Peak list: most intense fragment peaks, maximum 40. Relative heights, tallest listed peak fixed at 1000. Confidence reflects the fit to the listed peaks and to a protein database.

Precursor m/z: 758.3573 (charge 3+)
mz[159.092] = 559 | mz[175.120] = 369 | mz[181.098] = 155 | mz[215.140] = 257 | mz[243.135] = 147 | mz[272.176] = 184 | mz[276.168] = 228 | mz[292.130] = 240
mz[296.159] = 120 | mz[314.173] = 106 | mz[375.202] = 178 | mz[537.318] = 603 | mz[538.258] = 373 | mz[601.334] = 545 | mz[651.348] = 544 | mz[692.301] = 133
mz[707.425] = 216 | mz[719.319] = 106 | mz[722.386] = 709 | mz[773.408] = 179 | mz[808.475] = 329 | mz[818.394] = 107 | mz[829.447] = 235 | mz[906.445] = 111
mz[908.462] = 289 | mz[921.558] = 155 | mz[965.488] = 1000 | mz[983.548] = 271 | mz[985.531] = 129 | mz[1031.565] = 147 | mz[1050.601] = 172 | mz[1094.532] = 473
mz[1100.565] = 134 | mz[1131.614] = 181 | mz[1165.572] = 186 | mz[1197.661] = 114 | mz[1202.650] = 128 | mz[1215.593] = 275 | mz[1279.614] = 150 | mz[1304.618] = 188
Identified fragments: 965.488 (y8) | 722.386 (y6) | 159.092 (imm(W)) | 651.348 (y5) | 1094.532 (y9) | 538.258 (y4) | 175.120 (y1) | 908.462 (y7) | 292.130 (b2) | 1165.572 (y10) | 375.202 (y3) | 1279.614 (y11) | 818.394 (b8-H2O) | 719.319 (b7-H2O)
Sequence: YQTGVGMVSANAEGWALYAER - 0.99
Molecular formula: C100H149N27O32S | Calculated mass: 2272.0583 Da | Precursor mass error: -3.6 ppm | Matched intensity: 49% | Bond coverage: 11 of 20 | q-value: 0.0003 | Source protein: DUF885 domain-containing protein (SRIMR7_37235, A0ABY3ZEA7) | Location: 406-426 | Species: Streptomyces rimosus | Neutral mass: 2272.050 Da | Residues the ladder does not order: Y1-Q2, T3-A10, A19-E20

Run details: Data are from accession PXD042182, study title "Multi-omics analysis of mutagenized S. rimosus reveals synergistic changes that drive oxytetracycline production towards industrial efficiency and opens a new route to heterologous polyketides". The sample analysed here came from Streptomyces rimosus subsp. rimosus. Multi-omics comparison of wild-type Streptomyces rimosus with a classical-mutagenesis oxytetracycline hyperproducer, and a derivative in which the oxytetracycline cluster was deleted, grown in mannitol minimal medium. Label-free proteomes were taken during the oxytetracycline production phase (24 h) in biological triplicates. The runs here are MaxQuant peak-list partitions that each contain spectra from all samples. Sample conditions: material: cells. Proteolysis was carried out with trypsin. Instrument = Q Exactive HF. Note that fragments of known charge are reported as if singly charged.